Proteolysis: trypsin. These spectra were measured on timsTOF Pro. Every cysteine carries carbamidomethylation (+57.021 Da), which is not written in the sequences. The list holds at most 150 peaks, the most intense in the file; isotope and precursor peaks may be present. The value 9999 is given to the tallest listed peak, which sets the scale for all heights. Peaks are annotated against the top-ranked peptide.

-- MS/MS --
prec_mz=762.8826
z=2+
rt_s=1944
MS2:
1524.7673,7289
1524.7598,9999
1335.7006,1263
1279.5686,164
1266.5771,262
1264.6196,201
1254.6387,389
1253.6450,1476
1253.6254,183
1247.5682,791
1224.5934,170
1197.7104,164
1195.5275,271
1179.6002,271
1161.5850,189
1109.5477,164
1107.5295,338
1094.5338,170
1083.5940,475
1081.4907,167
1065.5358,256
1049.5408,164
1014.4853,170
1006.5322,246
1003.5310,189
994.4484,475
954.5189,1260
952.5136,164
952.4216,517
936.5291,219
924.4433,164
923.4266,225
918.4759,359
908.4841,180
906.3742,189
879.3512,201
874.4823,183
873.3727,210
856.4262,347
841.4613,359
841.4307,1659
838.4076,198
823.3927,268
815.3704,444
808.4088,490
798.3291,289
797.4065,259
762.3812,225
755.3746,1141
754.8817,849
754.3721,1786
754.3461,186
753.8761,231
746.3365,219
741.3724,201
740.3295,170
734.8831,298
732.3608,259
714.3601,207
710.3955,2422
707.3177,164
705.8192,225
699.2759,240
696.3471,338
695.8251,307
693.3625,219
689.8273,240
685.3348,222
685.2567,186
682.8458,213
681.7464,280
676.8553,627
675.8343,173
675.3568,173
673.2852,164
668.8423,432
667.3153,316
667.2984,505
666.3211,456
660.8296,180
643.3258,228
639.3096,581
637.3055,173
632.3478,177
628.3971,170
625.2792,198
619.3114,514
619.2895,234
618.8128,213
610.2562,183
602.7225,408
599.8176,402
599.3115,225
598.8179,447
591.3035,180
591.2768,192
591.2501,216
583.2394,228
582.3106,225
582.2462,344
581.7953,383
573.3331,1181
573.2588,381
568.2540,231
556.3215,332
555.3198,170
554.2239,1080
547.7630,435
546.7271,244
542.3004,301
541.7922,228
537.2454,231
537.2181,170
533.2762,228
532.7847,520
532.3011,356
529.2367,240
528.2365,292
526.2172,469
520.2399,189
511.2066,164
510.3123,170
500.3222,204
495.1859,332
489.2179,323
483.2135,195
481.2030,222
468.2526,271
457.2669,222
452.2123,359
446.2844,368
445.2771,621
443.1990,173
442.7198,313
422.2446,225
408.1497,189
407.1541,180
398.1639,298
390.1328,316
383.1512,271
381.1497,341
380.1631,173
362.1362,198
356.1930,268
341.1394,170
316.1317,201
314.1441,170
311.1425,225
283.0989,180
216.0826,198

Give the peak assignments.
[(314.1441, "internal QNA"), (356.1930, "internal NQL"), (445.2771, "y4"), (446.2844, "y4 13C"), (511.2066, "internal MHQN"), (533.2762, "y9-NH3++"), (541.7922, "y9++"), (554.2239, "b6-NH3"), (573.3331, "y5"), (598.8179, "y10++"), (618.8128, "y11-NH3++"), (666.3211, "b7-H2O"), (667.2984, "b7-NH3"), (676.8553, "y12++"), (689.8273, "b13++"), (693.3625, "y6-NH3"), (710.3955, "y6"), (753.8761, "precursor-H2O++"), (754.3721, "precursor-NH3++"), (798.3291, "b8-NH3"), (815.3704, "b8"), (841.4307, "y7"), (952.4216, "b9"), (954.5189, "y8"), (1065.5358, "y9-NH3"), (1179.6002, "y10-NH3"), (1247.5682, "b12-H2O"), (1253.6450, "y11"), (1254.6387, "y11 13C"), (1335.7006, "y12-NH3"), (1524.7598, "precursor")]

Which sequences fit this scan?
GDVGNQLMHQNALK (confidence 0.99)

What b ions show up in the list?
b8, b9 and b13.